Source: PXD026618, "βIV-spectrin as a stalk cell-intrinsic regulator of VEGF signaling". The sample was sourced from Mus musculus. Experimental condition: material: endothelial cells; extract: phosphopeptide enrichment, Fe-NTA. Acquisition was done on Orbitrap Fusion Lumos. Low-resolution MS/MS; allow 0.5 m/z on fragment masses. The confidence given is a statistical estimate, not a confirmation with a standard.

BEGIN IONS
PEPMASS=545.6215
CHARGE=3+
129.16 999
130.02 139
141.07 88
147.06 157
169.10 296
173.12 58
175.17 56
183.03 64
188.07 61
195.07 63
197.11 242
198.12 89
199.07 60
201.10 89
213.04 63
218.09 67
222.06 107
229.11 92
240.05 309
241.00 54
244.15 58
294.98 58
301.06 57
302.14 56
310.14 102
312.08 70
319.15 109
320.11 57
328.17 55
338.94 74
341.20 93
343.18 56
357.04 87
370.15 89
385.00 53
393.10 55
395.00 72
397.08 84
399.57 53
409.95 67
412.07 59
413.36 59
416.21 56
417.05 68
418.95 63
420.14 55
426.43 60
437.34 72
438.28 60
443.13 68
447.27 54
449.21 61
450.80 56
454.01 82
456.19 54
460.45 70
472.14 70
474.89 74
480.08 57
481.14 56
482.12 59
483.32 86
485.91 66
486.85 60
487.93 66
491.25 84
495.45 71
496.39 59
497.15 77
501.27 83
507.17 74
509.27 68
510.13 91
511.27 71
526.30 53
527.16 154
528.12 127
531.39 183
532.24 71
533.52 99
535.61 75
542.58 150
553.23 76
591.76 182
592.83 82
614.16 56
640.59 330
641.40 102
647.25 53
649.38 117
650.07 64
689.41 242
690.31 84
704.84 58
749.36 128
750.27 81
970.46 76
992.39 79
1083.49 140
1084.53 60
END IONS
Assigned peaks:
m/z 129.16: y1-H2O
m/z 147.06: y1
m/z 201.10: y2-NH3
m/z 218.09: y2
m/z 240.05: b2-H2O
m/z 319.15: y3
m/z 357.04: y9+++ or y6++
m/z 416.21: y4-H2O
m/z 491.25: y8++
m/z 531.39: y5
m/z 532.24: y5 M+1
m/z 542.58: y10-H3PO4++
m/z 591.76: y10++ or y11-H3PO4++
m/z 640.59: y11++ or y12-H3PO4++
m/z 689.41: y12++
m/z 749.36: b7-H2O
m/z 750.27: b7-H2O M+1
m/z 970.46: y9-H3PO4
m/z 1083.49: y10-H3PO4
m/z 1084.53: y10-H3PO4 M+1
Leading candidate: EKPVLSIRT(ph)PDTAK
ID confidence: 0.85
Also possible: EKPVLS(ph)IRTPDTAK - 0.10
Localization is not certain.
Chemical formula: C68H120N19O25P | Calculated monoisotopic mass: 1633.8440 Da | Precursor mass error: -0.8 ppm | Share of listed intensity explained: 37% | Cleavages seen: 6 of 13 | Species: Mus musculus | Neutral mass: 1633.843 Da | Order taken from the database: E1-K2, P3-S6, I7-T9, P10-D11